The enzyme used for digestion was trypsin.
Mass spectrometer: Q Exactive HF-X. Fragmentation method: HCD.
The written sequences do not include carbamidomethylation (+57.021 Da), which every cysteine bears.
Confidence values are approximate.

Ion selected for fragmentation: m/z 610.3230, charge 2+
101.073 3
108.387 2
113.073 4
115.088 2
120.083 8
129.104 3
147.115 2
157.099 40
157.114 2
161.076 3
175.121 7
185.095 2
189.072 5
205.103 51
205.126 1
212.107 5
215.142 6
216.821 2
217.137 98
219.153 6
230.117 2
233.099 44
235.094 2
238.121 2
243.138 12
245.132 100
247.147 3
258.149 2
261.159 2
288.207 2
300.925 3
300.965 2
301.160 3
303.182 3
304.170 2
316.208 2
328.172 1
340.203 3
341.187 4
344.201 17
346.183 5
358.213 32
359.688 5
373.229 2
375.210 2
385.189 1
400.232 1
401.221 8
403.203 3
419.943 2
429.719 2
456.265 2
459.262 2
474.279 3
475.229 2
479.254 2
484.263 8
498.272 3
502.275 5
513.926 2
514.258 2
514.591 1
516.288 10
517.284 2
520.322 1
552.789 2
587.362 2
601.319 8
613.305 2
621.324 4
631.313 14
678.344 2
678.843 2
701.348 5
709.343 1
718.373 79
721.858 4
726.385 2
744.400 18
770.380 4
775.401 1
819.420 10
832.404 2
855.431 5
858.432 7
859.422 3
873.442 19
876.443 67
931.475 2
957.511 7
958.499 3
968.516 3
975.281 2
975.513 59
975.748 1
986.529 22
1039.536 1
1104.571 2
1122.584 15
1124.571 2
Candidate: PFVGTPGNFQR
P(correct): 99%
PTMs: none | Monoisotopic mass: 1218.6146 Da | Explained intensity: 62% | Bond coverage: 8 of 10 | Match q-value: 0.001 | Protein: Phosphopentomutase (deoB, A0A4R9CID2) | Residues: 195-205
Peak assignments: b2 = 245.132; a2 = 217.137; y6 = 718.373; y8 = 876.443; y9 = 975.513; internal VG = 157.099; b3 = 344.201; y10 = 1122.584; y7 = 819.420; b5-H2O = 484.263; p-H2O++ = 601.319; b4 = 401.221; Imm-F = 120.083; y1 = 175.121; y9-H2O = 957.511; y8-H2O = 858.432; internal FV-CO = 219.153; y6-NH3 = 701.348; b5 = 502.275; y6++ = 359.688; y5 = 621.324; internal VG-CO = 129.104; internal FV = 247.147; a5 = 474.279; Imm-Q = 101.073; y8-NH3 = 859.422; y2 = 303.182; y8-H2O++ = 429.719; y9-H2O++ = 479.254; internal FVG = 304.170; a3 = 316.208; y10-H2O = 1104.571; internal VGT = 258.149; a4 = 373.229; y10-H2O++ = 552.789